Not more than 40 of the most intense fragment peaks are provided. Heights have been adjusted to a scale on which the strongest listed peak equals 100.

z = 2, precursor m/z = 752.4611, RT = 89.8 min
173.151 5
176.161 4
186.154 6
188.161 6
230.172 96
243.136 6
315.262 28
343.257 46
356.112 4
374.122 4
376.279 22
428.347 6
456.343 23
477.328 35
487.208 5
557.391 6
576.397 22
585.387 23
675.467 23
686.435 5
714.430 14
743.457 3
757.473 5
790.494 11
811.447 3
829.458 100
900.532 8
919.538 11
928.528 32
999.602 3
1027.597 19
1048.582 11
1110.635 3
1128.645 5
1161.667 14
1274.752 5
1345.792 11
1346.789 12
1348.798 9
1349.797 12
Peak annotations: y(1) +K[TMT6plex] 376.279, y(2) +T 477.328, y(3) +V 576.397, y(4) +V 675.467, y(5) +D 790.494, y(6) +E 919.538, y(7) +E 1048.582, y(8) +L 1161.667, b(1) +[TMT6plex]-L 343.257, b(2) +L 456.343, b(3) +E 585.387, b(4) +E 714.430, b(5) +D 829.458, b(6) +V 928.528, b(7) +V 1027.597, b(8) +T 1128.645, b(5)-H2O 811.447, b(8)-H2O 1110.635, a(1) 315.262, a(2) 428.347, a(3) 557.391, a(4) 686.435, a(6) 900.532, a(7) 999.602, precursor-H2O++ 743.457, internal LE 243.136, internal EED-H2O 356.112, internal EED 374.122, internal LEED 487.208, intact tag 230.172
Potential peptides:
* [TMT6plex]-LLEEDVVTK[TMT6plex] (99%)
Mods: a TMT 6/10/11-plex tag on the N-terminus and a TMT 6/10/11-plex tag on K9
Calculated monoisotopic mass: 1502.8962 Da
Intensity explained: 89%
Cleavages seen: 8 of 8
From protein: Large ribosomal subunit protein bL17 (rplQ, B8G1Z5)
Measured neutral mass: 1502.908 Da
Termini: one end was not made by the enzyme
Order taken from the database: none

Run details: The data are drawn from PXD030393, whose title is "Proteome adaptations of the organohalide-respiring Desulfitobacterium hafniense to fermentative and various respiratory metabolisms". Organism(s): Desulfitobacterium hafniense DCB-2. Sample conditions: strain: DCB-2; material: cells; extract: OFF-Gel peptide fraction; fraction: 01. The protease here was trypsin. Setup: Orbitrap Fusion Lumos, HCD.